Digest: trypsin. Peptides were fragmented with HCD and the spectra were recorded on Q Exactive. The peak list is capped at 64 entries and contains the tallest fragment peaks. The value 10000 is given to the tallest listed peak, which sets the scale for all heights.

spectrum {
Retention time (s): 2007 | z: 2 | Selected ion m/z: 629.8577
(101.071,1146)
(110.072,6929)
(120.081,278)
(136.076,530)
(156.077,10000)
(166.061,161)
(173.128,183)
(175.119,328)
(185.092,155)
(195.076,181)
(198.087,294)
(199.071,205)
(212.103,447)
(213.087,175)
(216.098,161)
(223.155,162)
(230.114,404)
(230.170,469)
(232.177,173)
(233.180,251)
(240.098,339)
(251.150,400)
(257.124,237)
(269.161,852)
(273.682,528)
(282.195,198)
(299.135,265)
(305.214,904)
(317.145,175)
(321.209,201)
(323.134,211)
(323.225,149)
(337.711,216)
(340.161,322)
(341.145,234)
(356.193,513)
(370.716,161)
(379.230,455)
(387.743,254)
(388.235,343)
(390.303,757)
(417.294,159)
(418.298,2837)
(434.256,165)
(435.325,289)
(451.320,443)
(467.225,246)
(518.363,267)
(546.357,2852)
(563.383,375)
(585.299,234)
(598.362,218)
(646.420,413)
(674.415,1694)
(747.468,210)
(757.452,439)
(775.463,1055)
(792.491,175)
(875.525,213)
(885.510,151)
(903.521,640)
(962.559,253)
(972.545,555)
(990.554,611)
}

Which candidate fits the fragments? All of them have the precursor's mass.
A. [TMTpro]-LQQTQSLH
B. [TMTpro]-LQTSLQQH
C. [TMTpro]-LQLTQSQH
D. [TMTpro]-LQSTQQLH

A ([TMTpro]-LQQTQSLH).

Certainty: 0.99
Ion assignments: Imm-Q = 101.071 | Imm-H = 110.072 | y1 = 156.077 | internal QS-H2O = 198.087 | internal QT-H2O = 212.103 | internal QS = 216.098 | internal QT = 230.114 | y2-H2O = 251.150 | internal QQ = 257.124 | y2 = 269.161 | internal TQS-H2O = 299.135 | cleaved tag = 305.214 | internal TQS = 317.145 | y3 = 356.193 | a1 = 390.303 | b1 = 418.298 | y4-NH3 = 467.225 | a2 = 518.363 | b2 = 546.357 | y5 = 585.299 | a3 = 646.420 | b3 = 674.415 | a4 = 747.468 | b4-H2O = 757.452 | b4 = 775.463 | a5 = 875.525 | b5-H2O = 885.510 | b5 = 903.521 | a6 = 962.559 | b6-H2O = 972.545 | b6 = 990.554